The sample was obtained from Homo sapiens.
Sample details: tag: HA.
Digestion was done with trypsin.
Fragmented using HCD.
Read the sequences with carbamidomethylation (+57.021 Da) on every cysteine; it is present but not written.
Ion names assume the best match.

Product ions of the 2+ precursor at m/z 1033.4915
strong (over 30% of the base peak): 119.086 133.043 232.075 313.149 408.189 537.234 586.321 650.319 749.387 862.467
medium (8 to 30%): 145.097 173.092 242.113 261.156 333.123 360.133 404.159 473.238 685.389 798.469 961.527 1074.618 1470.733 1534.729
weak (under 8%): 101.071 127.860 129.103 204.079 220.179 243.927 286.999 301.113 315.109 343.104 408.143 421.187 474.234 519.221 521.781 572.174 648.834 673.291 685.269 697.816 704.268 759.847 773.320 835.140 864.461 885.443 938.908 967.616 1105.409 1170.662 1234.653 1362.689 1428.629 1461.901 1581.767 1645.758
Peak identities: y2+ (261.156), y3+ (408.189), y4+ (537.234), y5+ (650.319), y6+ (749.387), y7+ (862.467), y8+ (961.527), y9+ (1074.618), y10+ (1234.653), b2+ (173.092), b3+ (333.123), b4+ (404.159), b7+ (704.268), y1-H2O+ (129.103), y4-CH4SO+ (473.238), y4-H2O+ (519.221), y5-CH4SO+ (586.321), y6-CH4SO+ (685.389), y7-CH4SO+ (798.469), y10-CH4SO+ (1170.662), b3-H2O+ (315.109), a2+ (145.097), internal AC-CO (204.079), internal AC (232.075), internal QGD (301.113), internal CAQ (360.133), immonium Q (101.071), immonium C(cam) (133.043)
Putative IDs:
  TACAQGDQCLVLVLEM(+15.99)NK (confidence 99%)
Molecular formula: C84H144N24O30S3 | Calculated mass: 2064.9642 Da | Precursor error: +2.0 ppm | Cleavages seen: 13 of 17 | Neutral mass: 2064.968 Da